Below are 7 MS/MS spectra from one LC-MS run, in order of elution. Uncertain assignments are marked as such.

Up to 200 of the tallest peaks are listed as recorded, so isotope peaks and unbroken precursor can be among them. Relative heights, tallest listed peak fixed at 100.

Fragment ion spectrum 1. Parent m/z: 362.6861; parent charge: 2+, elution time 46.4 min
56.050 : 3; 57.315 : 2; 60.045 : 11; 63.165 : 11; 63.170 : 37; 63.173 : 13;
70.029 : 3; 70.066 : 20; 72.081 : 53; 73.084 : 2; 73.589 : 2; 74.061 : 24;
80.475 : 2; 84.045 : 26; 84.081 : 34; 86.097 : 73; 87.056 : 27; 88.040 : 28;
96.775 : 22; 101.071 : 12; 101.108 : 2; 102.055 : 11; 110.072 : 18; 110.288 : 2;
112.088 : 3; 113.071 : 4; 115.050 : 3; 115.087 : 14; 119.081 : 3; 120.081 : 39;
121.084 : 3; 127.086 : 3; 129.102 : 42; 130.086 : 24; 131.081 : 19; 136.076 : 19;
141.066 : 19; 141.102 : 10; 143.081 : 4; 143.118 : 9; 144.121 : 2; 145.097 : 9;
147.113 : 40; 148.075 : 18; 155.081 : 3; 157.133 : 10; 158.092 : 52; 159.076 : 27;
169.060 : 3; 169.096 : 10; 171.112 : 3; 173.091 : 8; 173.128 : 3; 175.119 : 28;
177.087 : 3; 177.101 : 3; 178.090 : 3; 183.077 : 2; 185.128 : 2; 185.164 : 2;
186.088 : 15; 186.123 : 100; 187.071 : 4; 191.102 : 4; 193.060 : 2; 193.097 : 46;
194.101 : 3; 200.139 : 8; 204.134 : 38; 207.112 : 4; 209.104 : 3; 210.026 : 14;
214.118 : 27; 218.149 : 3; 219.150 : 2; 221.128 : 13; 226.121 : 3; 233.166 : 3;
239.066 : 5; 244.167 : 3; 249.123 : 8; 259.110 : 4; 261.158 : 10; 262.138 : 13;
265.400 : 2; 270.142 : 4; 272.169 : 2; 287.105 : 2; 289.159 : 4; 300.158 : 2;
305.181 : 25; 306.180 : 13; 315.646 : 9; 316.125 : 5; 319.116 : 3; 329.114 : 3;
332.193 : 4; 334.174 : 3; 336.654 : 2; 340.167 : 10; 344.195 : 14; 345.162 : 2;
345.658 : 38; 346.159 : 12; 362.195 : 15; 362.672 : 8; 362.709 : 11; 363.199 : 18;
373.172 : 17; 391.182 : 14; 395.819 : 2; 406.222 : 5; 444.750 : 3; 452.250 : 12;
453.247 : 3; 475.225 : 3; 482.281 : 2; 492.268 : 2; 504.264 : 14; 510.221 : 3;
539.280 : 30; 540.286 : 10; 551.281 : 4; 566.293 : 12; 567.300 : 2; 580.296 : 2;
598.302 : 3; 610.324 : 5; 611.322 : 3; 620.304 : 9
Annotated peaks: 147.113 y1, 204.134 y2, 305.181 y3, 452.250 y4, 539.280 y5, 270.142 y5++, 610.324 y6, 186.088 b2, 129.102 y1-H2O, 130.086 y1-NH3, 186.123 y2-H2O, 169.060 b2-NH3, 87.056 a1, 158.092 a2, 60.045 imm(S), 74.061 imm(T), 84.081 imm(K-NH3), 101.108 imm(K), 120.081 imm(F), 121.084 imm(F) isotope, 540.286 y5 isotope, 611.322 y6 isotope
Shortlist:
1. NASFTGK (confidence 99%)

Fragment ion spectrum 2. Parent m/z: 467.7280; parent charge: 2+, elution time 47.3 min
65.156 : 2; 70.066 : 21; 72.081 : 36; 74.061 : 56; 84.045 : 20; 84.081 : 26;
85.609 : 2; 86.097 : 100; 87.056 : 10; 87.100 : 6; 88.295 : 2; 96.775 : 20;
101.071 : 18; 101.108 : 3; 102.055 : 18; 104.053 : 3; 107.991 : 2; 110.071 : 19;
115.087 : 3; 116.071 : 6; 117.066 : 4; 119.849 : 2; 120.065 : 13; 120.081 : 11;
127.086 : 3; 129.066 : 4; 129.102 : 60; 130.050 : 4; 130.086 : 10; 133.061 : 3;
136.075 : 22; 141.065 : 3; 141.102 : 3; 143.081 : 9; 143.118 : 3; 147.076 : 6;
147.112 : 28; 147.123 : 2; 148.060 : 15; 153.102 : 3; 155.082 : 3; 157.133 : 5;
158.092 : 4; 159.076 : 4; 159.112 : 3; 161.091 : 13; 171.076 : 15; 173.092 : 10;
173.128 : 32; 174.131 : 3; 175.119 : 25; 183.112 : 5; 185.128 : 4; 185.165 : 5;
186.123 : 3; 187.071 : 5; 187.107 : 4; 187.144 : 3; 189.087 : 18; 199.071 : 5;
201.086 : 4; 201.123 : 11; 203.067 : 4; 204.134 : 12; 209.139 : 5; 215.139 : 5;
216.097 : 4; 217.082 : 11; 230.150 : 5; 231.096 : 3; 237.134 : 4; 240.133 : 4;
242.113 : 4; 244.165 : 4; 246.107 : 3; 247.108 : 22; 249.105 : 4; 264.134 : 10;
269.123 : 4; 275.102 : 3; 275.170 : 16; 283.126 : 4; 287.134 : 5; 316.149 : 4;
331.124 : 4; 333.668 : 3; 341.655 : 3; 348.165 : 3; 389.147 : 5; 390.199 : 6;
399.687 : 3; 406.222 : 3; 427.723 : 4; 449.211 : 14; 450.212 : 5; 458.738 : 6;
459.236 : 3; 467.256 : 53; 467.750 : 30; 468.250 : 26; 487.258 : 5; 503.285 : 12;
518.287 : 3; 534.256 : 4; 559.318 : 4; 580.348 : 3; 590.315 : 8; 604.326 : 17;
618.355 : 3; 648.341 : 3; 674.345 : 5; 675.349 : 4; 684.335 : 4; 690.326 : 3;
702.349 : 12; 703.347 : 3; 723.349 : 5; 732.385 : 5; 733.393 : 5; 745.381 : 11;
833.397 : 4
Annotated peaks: 147.112 y1, 204.134 y2, 275.170 y3, 390.199 y4, 503.285 y5, 604.326 y6, 833.397 y8, 217.082 b2, 331.124 b3, 129.102 y1-H2O, 130.086 y1-NH3, 186.123 y2-H2O, 187.107 y2-NH3, 199.071 b2-H2O, 74.061 a1, 189.087 a2, 84.081 imm(K-NH3), 86.097 imm(L/I), 87.056 imm(N), 101.108 imm(K), 87.100 imm(L/I) isotope
Shortlist:
1. TN[+0.9840]NTLDAGK (confidence 90%)
2. TNN[+0.9840]TLDAGK (confidence 10%)

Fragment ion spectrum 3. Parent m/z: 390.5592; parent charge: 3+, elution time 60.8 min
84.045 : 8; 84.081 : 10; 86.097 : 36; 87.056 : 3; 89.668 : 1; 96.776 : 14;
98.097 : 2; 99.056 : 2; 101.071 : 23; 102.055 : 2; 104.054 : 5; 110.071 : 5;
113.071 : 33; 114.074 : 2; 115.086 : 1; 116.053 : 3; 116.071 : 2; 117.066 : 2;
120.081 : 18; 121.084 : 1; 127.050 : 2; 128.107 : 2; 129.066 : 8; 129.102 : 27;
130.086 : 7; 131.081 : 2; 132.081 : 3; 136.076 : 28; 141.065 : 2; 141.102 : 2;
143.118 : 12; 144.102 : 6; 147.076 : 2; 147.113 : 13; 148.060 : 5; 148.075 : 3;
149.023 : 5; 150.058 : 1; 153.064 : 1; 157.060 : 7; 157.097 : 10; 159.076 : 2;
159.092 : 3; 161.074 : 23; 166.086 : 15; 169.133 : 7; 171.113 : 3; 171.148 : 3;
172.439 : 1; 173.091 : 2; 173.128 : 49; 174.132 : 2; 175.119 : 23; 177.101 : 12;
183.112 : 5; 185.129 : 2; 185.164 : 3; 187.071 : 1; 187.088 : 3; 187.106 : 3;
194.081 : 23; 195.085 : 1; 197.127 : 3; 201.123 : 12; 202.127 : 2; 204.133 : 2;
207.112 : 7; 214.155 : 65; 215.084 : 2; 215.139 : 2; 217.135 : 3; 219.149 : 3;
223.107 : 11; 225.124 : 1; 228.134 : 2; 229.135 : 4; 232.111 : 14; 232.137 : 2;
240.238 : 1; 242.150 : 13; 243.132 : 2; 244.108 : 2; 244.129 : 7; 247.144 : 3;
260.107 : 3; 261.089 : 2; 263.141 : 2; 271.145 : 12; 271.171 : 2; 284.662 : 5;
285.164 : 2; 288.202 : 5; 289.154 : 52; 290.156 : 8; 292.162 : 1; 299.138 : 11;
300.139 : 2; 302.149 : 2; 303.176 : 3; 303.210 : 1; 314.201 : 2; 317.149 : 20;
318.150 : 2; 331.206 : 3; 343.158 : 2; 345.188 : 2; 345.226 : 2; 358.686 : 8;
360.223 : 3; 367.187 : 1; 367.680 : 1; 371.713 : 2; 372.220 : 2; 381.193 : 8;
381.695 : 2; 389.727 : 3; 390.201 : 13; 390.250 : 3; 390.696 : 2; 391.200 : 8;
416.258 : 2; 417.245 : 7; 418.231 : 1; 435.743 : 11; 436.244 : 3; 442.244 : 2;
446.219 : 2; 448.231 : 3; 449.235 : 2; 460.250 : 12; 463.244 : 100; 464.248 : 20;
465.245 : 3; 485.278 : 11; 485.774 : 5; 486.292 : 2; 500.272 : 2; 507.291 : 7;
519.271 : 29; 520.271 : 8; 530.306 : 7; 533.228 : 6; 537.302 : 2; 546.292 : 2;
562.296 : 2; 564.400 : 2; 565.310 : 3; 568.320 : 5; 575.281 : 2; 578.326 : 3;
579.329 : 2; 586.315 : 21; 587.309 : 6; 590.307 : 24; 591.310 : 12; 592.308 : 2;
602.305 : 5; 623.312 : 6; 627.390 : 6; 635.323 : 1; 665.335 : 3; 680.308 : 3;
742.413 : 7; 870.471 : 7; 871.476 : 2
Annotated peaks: 147.113 y1, 627.390 y5, 314.201 y5++, 742.413 y6, 371.713 y6++, 870.471 y8, 435.743 y8++, 485.278 y9++, 201.123 b2, 129.102 y1-H2O, 130.086 y1-NH3, 183.112 b2-H2O, 173.128 a2, 84.081 imm(K-NH3), 86.097 imm(L/I), 87.056 imm(N), 174.132 a2 isotope, 202.127 b2 isotope, 436.244 y8++ isotope, 485.774 y9++ isotope, 871.476 y8 isotope
Shortlist:
1. TVVGAN[+0.9840]NRPLK (confidence 55%)
2. TVVGANN[+0.9840]RPLK (confidence 5%)
3. something else (confidence 40%)

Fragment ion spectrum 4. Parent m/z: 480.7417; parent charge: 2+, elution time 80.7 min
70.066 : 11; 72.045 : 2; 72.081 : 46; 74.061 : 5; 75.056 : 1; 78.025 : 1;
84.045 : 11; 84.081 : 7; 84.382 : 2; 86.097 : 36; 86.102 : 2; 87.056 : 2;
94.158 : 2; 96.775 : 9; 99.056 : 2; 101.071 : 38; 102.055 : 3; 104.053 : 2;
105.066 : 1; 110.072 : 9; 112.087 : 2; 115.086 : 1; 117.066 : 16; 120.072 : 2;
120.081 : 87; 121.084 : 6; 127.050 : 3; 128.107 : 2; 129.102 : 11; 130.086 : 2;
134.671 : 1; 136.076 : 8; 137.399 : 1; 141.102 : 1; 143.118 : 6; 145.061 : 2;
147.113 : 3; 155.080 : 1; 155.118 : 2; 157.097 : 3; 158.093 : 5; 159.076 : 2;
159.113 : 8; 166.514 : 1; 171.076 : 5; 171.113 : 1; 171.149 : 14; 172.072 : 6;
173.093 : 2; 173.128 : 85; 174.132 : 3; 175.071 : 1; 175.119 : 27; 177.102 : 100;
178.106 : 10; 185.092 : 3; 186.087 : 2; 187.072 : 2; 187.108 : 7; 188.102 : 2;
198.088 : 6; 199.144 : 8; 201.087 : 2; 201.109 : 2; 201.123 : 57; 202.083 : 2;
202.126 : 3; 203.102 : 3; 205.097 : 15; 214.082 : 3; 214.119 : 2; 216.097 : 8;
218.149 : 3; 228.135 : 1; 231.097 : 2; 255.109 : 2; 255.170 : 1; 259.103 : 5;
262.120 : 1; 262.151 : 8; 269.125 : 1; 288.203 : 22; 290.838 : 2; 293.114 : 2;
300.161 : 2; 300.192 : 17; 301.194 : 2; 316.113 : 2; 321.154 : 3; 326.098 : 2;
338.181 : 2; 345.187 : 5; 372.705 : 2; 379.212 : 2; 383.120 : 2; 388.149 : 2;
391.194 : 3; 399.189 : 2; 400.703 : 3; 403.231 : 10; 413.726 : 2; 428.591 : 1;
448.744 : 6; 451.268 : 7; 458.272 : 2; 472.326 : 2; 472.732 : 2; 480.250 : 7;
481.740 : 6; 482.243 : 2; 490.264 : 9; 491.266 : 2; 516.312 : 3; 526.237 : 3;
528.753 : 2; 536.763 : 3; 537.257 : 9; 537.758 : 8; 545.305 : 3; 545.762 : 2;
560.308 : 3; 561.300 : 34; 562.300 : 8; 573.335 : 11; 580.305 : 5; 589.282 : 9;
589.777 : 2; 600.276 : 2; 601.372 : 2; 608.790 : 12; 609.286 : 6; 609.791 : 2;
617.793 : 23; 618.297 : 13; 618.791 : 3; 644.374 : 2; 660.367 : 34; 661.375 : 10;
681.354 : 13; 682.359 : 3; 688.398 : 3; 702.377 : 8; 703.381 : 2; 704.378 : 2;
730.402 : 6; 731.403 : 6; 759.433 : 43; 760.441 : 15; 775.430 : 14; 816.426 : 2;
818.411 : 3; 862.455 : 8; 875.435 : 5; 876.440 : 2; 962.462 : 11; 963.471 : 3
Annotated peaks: 175.119 y1, 288.203 y2, 403.231 y3, 516.312 y4, 573.335 y5, 702.377 y6, 816.426 y7, 145.061 b1, 259.103 b2, 388.149 b3, 158.093 y1-NH3, 117.066 a1, 84.045 imm(E-H2O), 86.097 imm(L/I), 87.056 imm(N), 102.055 imm(E), 112.087 imm(R-NH3), 703.381 y6 isotope
Shortlist:
1. [+57.0215]-SNEGIDLR (confidence 40%)
2. something else (confidence 60%)

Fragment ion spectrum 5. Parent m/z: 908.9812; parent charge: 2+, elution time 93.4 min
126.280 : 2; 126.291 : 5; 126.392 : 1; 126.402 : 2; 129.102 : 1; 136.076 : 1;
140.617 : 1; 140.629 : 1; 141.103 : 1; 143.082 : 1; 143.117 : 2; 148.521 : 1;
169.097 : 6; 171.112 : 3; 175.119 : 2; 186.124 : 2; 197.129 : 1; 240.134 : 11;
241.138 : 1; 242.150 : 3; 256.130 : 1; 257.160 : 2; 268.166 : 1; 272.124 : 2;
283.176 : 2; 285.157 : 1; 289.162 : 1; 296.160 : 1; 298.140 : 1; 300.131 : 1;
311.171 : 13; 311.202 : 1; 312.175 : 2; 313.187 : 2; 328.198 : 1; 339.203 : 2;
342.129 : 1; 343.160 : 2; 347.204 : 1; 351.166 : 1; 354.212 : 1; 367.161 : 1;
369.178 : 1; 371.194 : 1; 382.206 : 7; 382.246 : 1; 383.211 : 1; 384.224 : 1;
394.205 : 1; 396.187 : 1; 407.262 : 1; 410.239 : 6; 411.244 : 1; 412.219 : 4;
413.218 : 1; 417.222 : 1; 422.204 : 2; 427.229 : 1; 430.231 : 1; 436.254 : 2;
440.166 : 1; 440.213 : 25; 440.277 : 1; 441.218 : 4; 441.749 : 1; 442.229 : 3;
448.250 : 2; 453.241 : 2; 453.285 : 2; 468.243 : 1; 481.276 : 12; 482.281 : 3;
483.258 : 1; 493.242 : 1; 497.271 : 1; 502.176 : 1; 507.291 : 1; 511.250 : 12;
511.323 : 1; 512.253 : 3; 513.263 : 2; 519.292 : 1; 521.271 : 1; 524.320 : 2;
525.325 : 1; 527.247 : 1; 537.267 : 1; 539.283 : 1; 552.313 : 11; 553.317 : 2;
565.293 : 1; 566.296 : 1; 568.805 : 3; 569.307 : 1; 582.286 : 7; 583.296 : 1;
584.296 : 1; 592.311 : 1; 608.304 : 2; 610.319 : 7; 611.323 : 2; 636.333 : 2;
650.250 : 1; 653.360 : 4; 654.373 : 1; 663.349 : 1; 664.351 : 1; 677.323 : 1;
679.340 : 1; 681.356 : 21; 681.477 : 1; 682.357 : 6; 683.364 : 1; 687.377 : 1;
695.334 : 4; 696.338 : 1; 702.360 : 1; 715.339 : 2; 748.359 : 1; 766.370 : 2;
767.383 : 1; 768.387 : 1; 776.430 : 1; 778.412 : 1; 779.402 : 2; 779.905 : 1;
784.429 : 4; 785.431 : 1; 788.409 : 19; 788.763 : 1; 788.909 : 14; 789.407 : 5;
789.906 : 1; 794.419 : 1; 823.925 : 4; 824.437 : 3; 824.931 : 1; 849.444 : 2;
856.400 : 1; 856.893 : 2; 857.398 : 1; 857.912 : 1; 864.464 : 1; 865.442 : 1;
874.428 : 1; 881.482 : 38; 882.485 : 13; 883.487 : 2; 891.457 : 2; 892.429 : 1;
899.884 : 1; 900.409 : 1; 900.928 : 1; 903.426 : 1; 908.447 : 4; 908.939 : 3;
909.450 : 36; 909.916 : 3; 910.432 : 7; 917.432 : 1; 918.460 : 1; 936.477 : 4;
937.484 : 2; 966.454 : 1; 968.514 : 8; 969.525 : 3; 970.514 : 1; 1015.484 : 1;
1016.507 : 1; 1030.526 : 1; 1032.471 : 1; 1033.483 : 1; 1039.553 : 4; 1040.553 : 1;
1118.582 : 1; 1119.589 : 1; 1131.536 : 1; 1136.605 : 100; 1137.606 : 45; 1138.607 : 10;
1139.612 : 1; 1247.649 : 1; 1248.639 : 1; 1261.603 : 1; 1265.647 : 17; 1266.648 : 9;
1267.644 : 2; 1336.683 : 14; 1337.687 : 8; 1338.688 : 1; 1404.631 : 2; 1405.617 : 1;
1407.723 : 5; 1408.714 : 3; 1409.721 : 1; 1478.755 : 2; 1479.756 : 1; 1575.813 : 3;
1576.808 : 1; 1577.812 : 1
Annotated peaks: 175.119 y1, 347.204 y3, 448.250 y4, 519.292 y5, 687.377 y7, 784.429 y8, 881.482 y9, 968.514 y10, 1039.553 y11, 1136.605 y12, 568.805 y12++, 1265.647 y13, 1336.683 y14, 1407.723 y15, 1478.755 y16, 1575.813 y17, 788.409 y17++, 823.925 y18++, 171.112 b2, 242.150 b3, 339.203 b4, 410.239 b5, 481.276 b6, 552.313 b7, 681.356 b8, 778.412 b9, 849.444 b10, 936.477 b11, 864.464 y9-NH3, 779.402 y17-H2O++, 663.349 b8-H2O, 918.460 b11-H2O, 143.117 a2, 382.246 a5, 453.285 a6, 524.320 a7, 653.360 a8, 141.103 internal AP-CO, 143.082 internal AA, 169.097 internal AP, 240.134 internal APA, 256.130 internal PAS, 268.166 internal VAP, 272.124 internal AAE, 298.140 internal AEP, 311.171 internal APAA, 343.160 internal AAAE, 369.178 internal AAEP, 412.219 internal PAATA, 440.213 internal PAAAE, 513.263 internal PAATAT, 537.267 internal PAAAEP, 241.138 internal APA isotope, 312.175 internal APAA isotope, 411.244 b5 isotope, 413.218 internal PAATA isotope, 441.218 internal PAAAE isotope, 482.281 b6 isotope, 525.325 a7 isotope, 553.317 b7 isotope, 569.307 y12++ isotope, 664.351 b8-H2O isotope, 682.357 b8 isotope, 683.364 b8 2nd isotope, 779.905 y17-H2O++ isotope, 785.431 y8 isotope, 788.909 y17++ isotope, 789.407 y17++ 2nd isotope, 789.906 y17++ 3rd isotope, 882.485 y9 isotope, 883.487 y9 2nd isotope, 937.484 b11 isotope, 969.525 y10 isotope, 1040.553 y11 isotope, 1137.606 y12 isotope, 1138.607 y12 2nd isotope, 1139.612 y12 3rd isotope, 1266.648 y13 isotope, 1267.644 y13 2nd isotope, 1337.687 y14 isotope, 1338.688 y14 2nd isotope, 1479.756 y16 isotope, 1576.808 y17 isotope, 1577.812 y17 2nd isotope
Shortlist:
1. AVAPAAAEPASPPPAATATR (confidence 99%)

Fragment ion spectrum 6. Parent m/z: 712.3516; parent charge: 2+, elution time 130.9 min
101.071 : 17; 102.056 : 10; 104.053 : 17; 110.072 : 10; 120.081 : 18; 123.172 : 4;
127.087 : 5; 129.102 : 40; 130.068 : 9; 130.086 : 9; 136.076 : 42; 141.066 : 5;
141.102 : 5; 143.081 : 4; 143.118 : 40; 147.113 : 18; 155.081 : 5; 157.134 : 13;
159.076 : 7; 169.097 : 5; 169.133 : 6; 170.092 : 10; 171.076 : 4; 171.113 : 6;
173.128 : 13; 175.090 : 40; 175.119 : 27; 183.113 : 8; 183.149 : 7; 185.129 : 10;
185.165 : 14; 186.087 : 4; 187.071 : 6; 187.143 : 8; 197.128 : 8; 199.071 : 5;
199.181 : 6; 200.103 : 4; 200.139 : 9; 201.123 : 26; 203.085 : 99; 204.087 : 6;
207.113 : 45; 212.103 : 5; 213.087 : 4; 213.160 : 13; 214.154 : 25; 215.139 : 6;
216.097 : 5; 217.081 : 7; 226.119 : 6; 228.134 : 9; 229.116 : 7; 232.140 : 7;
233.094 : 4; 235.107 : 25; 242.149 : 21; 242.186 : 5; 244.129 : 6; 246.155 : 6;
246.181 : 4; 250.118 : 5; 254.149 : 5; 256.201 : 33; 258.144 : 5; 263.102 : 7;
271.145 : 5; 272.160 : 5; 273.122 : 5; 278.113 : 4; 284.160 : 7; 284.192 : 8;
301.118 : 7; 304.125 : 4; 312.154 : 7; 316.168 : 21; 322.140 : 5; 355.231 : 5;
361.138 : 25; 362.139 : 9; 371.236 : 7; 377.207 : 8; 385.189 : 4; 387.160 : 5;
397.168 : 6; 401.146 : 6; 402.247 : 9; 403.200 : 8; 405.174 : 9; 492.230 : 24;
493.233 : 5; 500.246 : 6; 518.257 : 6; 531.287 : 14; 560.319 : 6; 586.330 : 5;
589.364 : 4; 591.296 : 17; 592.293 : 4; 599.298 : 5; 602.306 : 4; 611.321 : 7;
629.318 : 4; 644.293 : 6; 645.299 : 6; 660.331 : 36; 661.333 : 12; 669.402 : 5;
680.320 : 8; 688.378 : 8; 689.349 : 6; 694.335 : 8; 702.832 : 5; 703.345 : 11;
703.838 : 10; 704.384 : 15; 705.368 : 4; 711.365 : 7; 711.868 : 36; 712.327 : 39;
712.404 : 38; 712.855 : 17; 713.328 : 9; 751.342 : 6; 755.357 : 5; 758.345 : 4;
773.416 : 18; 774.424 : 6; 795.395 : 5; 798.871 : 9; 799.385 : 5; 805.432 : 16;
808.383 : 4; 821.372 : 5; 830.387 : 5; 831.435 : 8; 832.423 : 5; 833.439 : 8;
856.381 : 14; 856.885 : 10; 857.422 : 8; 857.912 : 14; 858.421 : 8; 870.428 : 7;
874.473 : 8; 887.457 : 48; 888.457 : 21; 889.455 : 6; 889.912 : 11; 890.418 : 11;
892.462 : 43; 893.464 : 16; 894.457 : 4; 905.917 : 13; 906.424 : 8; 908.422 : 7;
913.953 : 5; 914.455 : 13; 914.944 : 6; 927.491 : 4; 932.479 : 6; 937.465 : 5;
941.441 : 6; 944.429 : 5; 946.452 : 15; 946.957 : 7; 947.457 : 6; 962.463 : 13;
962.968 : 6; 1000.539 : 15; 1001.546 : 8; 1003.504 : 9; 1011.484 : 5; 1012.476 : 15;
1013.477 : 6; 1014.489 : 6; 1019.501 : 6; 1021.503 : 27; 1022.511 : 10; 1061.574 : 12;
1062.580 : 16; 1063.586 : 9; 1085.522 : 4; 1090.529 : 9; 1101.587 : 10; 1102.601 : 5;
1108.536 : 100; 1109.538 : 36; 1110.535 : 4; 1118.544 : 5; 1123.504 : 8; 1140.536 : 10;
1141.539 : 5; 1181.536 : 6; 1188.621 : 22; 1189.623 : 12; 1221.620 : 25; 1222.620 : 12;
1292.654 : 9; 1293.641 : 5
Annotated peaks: 147.113 y1, 377.207 y3, 492.230 y4, 591.296 y5, 704.384 y6, 805.432 y7, 892.462 y8, 1021.503 y9, 1108.536 y10, 1221.620 y11, 1292.654 y12, 203.085 b2, 316.168 b3, 403.200 b4, 932.479 b9, 129.102 y1-H2O, 130.086 y1-NH3, 258.144 y2-H2O, 1090.529 y10-H2O, 602.306 y11-H2O++, 385.189 b4-H2O, 175.090 a2, 703.345 parent-H2O++, 703.838 parent-NH3++, 254.149 internal AIS-H2O, 272.160 internal AIS, 102.056 imm(E), 104.053 imm(M), 204.087 b2 isotope, 493.233 y4 isotope, 893.464 y8 isotope, 1022.511 y9 isotope, 1109.538 y10 isotope, 1110.535 y10 2nd isotope, 1222.620 y11 isotope
Shortlist:
1. MAISESTLVDTEK (confidence 99%)

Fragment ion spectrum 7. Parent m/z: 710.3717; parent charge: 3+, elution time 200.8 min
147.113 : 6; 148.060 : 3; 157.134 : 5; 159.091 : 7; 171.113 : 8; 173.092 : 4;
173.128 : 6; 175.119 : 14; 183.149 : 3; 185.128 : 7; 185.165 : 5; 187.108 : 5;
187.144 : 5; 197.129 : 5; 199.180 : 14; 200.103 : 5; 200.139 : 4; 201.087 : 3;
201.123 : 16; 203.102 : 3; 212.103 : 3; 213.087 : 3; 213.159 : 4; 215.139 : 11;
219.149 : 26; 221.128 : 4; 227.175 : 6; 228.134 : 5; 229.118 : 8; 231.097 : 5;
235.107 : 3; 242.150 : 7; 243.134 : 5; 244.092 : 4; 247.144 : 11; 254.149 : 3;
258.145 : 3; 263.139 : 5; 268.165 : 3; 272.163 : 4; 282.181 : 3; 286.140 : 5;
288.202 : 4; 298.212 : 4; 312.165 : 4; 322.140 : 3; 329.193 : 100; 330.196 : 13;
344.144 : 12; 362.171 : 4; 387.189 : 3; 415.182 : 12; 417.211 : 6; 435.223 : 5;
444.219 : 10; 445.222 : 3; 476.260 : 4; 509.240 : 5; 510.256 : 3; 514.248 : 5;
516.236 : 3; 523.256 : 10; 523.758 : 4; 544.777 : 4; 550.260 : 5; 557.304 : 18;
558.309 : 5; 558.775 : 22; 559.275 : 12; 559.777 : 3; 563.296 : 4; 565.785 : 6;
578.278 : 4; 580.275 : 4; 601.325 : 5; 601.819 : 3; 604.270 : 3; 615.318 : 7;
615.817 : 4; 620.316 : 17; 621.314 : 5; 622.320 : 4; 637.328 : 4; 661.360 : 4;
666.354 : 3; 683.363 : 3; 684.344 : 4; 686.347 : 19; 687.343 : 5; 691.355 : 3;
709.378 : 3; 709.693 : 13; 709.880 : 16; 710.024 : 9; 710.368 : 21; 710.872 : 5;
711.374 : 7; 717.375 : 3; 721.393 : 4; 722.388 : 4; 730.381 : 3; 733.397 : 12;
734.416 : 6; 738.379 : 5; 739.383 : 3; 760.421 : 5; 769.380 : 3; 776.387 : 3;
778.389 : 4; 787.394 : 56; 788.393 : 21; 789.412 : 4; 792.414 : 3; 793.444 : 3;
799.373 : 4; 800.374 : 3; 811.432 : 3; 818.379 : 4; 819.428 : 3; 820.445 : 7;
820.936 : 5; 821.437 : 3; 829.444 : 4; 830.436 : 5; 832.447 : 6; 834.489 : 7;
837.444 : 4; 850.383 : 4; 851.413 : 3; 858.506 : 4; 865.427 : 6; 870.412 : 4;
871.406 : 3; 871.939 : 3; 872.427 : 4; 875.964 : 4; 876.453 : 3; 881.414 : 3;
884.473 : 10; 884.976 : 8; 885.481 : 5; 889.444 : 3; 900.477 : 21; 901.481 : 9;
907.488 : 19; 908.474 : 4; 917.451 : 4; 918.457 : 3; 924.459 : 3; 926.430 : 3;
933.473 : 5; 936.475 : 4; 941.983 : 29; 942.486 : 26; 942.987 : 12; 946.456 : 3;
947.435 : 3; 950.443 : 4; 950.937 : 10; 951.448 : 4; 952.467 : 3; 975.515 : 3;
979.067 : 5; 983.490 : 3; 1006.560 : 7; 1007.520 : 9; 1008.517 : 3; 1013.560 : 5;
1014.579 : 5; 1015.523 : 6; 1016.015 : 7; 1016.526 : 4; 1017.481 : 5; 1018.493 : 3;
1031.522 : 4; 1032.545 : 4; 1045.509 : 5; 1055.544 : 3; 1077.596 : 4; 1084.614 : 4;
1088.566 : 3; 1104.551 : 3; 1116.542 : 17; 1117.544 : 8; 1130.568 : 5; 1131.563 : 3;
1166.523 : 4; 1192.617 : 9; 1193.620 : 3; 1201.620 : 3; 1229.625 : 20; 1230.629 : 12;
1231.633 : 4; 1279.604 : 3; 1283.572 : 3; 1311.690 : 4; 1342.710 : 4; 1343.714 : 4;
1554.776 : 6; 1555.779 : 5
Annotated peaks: 175.119 y1, 329.193 y3, 444.219 y4, 557.304 y5, 686.347 y6, 787.394 y7, 900.477 y8, 1013.560 y9, 734.416 y13++, 820.445 y15++, 884.473 y16++, 941.983 y17++, 1015.523 y18++, 247.144 b2, 362.171 b3, 818.379 b7, 917.451 b8, 1045.509 b9, 523.256 b9++, 1116.542 b10, 558.775 b10++, 1229.625 b11, 615.318 b11++, 1342.710 b12, 722.388 b13++, 312.165 y3-NH3, 769.380 y7-H2O, 811.432 y15-H2O++, 875.964 y16-NH3++, 933.473 y17-NH3++, 514.248 b9-H2O++, 550.260 b10-NH3++, 1554.776 b14-H2O, 778.389 b14-NH3++, 219.149 a2, 710.368 parent+++, 157.134 internal AL-CO, 185.128 internal AL, 187.144 internal IT-CO, 197.129 internal IT-H2O, 199.180 internal LI-CO, 200.103 internal QA, 200.139 internal VQ-CO, 201.123 internal LD-CO, 203.102 internal TE-CO, 213.087 internal DP, 215.139 internal IT, 227.175 internal LI, 228.134 internal VQ, 229.118 internal LD, 231.097 internal TE, 243.134 internal EL, 244.092 internal DQ, 298.212 internal ALI, 330.196 y3 isotope, 445.222 y4 isotope, 523.758 b9++ isotope, 558.309 y5 isotope, 559.275 b10++ isotope, 559.777 b10++ 2nd isotope, 615.817 b11++ isotope, 788.393 y7 isotope, 884.976 y16++ isotope, 885.481 y16++ 2nd isotope, 901.481 y8 isotope, 918.457 b8 isotope, 942.486 y17++ isotope, 942.987 y17++ 2nd isotope, 1117.544 b10 isotope, 1230.629 b11 isotope, 1231.633 b11 2nd isotope, 1343.714 b12 isotope, 1555.779 b14-H2O isotope
Shortlist:
1. VFDQGDRVQALITELDPGR (confidence 99%)

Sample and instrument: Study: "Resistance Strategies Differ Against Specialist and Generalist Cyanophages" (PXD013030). Experimental condition: organism: Synechococcus; treatment: cyanophage infection. The proteins had been digested by trypsin. Tandem mass spectra were obtained on Q Exactive by means of HCD fragmentation.